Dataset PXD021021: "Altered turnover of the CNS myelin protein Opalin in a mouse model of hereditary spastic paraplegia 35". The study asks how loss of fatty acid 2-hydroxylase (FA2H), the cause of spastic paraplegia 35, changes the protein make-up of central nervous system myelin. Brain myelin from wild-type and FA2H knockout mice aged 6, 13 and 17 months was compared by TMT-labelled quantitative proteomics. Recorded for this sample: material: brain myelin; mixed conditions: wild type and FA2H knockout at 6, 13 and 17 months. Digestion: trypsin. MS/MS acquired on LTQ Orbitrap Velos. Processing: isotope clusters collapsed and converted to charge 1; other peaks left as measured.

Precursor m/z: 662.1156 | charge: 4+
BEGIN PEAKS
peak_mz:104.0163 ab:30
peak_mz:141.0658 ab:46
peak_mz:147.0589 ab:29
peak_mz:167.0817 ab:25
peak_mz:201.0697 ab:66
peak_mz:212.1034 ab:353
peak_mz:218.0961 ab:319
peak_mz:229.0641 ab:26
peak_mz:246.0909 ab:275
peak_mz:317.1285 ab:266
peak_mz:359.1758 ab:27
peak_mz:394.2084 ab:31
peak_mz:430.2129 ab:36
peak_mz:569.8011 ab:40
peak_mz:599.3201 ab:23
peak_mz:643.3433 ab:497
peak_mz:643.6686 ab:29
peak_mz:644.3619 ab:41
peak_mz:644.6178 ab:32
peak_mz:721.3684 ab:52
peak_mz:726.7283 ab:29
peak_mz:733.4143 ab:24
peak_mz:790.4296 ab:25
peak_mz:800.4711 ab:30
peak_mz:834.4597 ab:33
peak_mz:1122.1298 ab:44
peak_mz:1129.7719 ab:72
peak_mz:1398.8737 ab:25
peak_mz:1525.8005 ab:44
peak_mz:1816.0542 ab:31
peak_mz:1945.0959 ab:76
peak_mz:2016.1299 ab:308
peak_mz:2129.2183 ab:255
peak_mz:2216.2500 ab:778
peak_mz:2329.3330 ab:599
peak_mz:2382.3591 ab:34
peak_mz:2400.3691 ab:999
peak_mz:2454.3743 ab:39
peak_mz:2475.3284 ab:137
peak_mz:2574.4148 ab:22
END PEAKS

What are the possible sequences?
AC[+71.0371]ALSIAESC[+71.0371]RPGDK[+229.1629]VPSIK[+229.1629] (almost certain)

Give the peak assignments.
218.10 a2, 246.09 b2, 317.13 b3, 359.18 internal-C[+71.0371]AL, 430.21 b4, 644.36 y19⁴⁺, 644.62 y19⁴⁺+i, 1129.77 y6, 1398.87 y9, 1816.05 y12, 1945.10 y13, 2016.13 y14, 2129.22 y15, 2216.25 y16, 2329.33 y17, 2382.36 y18-H2O, 2400.37 y18, 2574.41 y19